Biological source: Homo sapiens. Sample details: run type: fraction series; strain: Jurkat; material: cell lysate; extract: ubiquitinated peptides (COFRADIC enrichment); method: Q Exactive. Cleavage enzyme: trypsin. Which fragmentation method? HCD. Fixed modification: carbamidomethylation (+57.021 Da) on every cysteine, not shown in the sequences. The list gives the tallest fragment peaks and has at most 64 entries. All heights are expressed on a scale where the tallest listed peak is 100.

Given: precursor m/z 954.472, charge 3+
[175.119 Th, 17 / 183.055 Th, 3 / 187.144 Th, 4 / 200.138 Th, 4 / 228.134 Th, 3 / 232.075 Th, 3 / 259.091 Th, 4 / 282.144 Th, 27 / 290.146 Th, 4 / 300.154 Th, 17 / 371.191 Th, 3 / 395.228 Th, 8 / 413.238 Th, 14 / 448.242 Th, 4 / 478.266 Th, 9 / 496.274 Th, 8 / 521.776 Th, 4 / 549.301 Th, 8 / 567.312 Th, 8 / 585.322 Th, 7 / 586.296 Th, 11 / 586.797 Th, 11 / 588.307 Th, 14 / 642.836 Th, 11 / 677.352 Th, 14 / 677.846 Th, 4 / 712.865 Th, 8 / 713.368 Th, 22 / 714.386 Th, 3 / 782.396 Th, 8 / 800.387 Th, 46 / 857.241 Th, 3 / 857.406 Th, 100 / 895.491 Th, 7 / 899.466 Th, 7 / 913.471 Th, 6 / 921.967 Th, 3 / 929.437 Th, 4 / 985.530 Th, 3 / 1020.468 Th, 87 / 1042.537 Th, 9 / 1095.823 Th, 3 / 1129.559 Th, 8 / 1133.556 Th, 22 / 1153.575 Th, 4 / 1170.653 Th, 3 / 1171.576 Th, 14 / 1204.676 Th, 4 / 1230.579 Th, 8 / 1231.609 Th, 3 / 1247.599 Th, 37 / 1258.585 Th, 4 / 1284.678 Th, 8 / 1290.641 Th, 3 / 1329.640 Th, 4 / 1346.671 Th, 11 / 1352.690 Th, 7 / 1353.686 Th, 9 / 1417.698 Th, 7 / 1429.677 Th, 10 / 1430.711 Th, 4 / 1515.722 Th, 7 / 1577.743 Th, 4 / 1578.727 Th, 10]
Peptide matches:
1) [Acetyl]-EKITAQSIEELCAVNLYGPDAQVDR - 99%
Theoretical neutral mass: 2860.3913 Da
From protein: DNA-dependent protein kinase catalytic subunit (PRKDC, P78527)
Species: Homo sapiens
Precursor neutral mass: 2860.394 Da
Residues the ladder does not order: E1-K2, T4-A5, Q6-E9, P19-D20, A21-V23
Ions assigned: 857.406 (y8); 1020.468 (y9); 800.387 (y7); 1247.599 (y11); 282.144 (b2-18); 1133.556 (y10); 300.154 (b2); 175.119 (y1); 588.307 (y5); 413.238 (b3); 1171.576 (b10); 1346.671 (y12); 586.797 (b10^2 13C); 642.836 (b11^2); 586.296 (b10^2); 1042.537 (b9); 782.396 (b7-18); 395.228 (b3-18); 1230.579 (y11-17); 1284.678 (b11); 567.312 (b5-18); 496.274 (b4-18); 585.322 (b5); 1417.698 (y13); 895.491 (b8-18); 1515.722 (b13); 521.776 (b9^2); 259.091 (internal EE); 448.242 (b8-18^2); 1329.640 (y12-17); 1577.743 (y14); 290.146 (y2); 200.138 (internal NL-28); 1153.575 (b10-18); 228.134 (internal NL); 232.075 (internal CA)